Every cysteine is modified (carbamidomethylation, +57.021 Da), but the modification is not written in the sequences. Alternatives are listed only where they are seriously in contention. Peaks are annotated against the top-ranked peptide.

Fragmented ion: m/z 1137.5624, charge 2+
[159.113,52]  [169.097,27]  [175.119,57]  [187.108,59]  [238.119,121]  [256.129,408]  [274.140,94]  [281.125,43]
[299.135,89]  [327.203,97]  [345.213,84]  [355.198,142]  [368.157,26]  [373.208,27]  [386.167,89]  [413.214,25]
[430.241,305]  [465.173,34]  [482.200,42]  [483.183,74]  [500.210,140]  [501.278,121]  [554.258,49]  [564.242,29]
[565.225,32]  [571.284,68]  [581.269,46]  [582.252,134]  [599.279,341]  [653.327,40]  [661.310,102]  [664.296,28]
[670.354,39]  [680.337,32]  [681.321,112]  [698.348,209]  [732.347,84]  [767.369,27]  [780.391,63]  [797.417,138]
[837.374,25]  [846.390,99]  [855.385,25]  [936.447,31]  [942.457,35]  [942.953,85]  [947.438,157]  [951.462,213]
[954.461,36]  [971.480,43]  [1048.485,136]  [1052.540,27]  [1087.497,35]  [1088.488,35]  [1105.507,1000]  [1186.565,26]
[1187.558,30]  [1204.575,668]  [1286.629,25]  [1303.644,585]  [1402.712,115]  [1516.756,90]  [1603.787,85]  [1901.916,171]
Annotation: 159.11 (a2), 169.10 (b2-H2O), 175.12 (y1), 187.11 (b2), 256.13 (b3-H2O), 274.14 (b3), 281.13 (internal-PSN-H2O), 299.14 (internal-PSN), 345.21 (a4), 355.20 (b4-H2O), 373.21 (b4), 386.17 (internal-PSNS), 413.21 (y4-NH3), 430.24 (y4), 500.21 (internal-PSNSN), 501.28 (y5), 599.28 (internal-PSNSNV), 653.33 (b7-H2O), 661.31 (y6), 732.35 (y7), 846.39 (y8), 855.39 (b9-NH3), 942.46 (y19-H2O^2+), 942.95 (y19-NH3^2+), 947.44 (y9), 951.46 (y19^2+), 954.46 (b10-NH3), 971.48 (b10), 1048.49 (y10), 1052.54 (b11-H2O), 1087.50 (y11-H2O), 1088.49 (y11-NH3), 1105.51 (y11), 1186.57 (y12-H2O), 1187.56 (y12-NH3), 1204.58 (y12), 1286.63 (y13-NH3), 1303.64 (y13), 1402.71 (y14), 1516.76 (y15), 1603.79 (y16), 1901.92 (y19)
Candidate sequences:
1. VSSVPSNSNVVVGTTNACAPSAR	high
Molecular formula: C92H156N30O35S
Calculated mass: 2273.1070 Da
Mass error: +1.4 ppm
Matched intensity: 81%
Cleavages seen: 17 of 22
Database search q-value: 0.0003
Source protein: Keratin, type II cuticular Hb6 (KRT86, O43790)
Order taken from the database: V1-S2, P5-N7, P20-A22

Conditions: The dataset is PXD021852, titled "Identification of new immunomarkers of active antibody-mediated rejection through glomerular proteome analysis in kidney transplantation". Organism: Homo sapiens. Conditions of this sample: material: laser-microdissected glomeruli from FFPE kidney allograft biopsy. Cleaved with trypsin. Analysis was carried out on Orbitrap Fusion Lumos.